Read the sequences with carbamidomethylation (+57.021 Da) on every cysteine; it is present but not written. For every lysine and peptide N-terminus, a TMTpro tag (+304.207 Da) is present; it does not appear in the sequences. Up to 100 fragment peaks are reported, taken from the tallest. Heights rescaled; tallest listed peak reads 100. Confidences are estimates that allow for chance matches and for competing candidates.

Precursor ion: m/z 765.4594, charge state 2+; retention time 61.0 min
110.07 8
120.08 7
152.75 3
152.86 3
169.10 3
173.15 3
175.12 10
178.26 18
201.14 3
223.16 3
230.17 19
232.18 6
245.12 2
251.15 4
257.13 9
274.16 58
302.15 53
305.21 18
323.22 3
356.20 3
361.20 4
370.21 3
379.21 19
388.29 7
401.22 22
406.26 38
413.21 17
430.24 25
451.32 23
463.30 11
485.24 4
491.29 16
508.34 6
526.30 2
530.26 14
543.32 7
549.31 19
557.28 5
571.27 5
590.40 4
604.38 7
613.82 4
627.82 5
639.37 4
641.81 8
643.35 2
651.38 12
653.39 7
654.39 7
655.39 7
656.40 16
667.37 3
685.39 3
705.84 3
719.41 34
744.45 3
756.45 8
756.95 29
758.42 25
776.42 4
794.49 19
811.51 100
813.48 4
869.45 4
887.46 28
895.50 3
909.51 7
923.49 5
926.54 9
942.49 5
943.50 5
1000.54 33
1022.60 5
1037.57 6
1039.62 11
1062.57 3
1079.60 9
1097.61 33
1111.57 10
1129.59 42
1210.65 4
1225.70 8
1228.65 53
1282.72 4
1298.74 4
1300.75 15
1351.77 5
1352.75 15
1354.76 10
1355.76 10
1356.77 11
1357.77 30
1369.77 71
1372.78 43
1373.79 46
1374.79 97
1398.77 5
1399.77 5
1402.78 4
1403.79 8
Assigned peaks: {"451.32": "y1", "811.51": "y4", "406.26": "y4^2", "926.54": "y5", "1039.62": "y6", "491.29": "b1", "604.38": "b2", "719.41": "b3", "776.42": "b4", "923.49": "b5", "1079.60": "b6", "590.40": "y2-NH3", "794.49": "y4-NH3", "909.51": "y5-NH3", "1022.60": "y6-NH3", "758.42": "b4-H2O", "1062.57": "b6-NH3", "463.30": "a1", "895.50": "a5", "756.45": "precursor-H2O^2", "756.95": "precursor-NH3^2", "361.20": "int GFR", "120.08": "immonium F", "305.21": "tag ion"}
Hits:
- WLDGFRK (99%)
Theoretical neutral mass: 1528.9011 Da
Matched intensity: 27%
Backbone bonds with an ion: 6 of 6
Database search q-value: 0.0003
Species: Mus musculus
Stretches of unproven order: none

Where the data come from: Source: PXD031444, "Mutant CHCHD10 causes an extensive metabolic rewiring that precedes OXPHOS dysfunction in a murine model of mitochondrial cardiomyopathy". The sample was obtained from Mus musculus. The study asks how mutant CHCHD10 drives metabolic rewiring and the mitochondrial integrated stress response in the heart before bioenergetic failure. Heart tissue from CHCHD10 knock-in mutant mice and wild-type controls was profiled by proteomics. Recorded for this sample: material: heart. Cleavage enzyme: trypsin. Spectra were acquired by HCD fragmentation; the instrument was Orbitrap Fusion Lumos.